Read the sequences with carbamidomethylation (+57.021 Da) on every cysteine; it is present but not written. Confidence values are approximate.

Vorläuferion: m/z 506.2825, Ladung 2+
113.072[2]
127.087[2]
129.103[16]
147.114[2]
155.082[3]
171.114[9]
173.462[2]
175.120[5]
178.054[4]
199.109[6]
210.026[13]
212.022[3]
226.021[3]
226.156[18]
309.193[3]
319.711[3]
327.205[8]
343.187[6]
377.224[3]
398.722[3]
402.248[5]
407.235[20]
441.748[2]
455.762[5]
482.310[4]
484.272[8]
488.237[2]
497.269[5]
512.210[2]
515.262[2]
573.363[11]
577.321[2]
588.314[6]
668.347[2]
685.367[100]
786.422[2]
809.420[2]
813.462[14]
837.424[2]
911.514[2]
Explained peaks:
| m/z | ion |
|---|---|
| 175.120 | y1 |
| 402.248 | y4 |
| 588.314 | y6 |
| 685.367 | y7 |
| 343.187 | y7²⁺ |
| 813.462 | y8 |
| 407.235 | y8²⁺ |
| 455.762 | y9²⁺ |
| 199.109 | b2 |
| 327.205 | b3 |
| 668.347 | y7-NH3 |
| 398.722 | y8-NH3²⁺ |
| 309.193 | b3-H2O |
| 171.114 | a2 |
| 127.087 | internal-PG-CO |
| 155.082 | internal-PG |
| 226.156 | internal-PK |
First choice: TPKPGELGGR [confident, 99%]
Modified residues: none; Monoisotopic mass: 1010.5509 Da; Matched intensity: 69%; Source protein: Peptide-N(4)-(N-acetyl-beta-glucosaminyl)asparagine amidase (NGLY1, Q96IV0); Residues: 449-458; Species: Homo sapiens; Observed mass: 1010.550 Da; Residues the ladder does not order: G5-E6, L7-G9

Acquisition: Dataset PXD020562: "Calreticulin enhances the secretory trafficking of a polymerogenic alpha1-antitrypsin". The origin of the sample is Homo sapiens. The sample: strain: Huh7.5; material: hepatoma cells; treatment: transfected with eYFP-ATZ; extract: GFP-Trap pull-down of eYFP-ATZ. Digestion of the proteins employed trypsin. For these spectra the fragmentation method was HCD.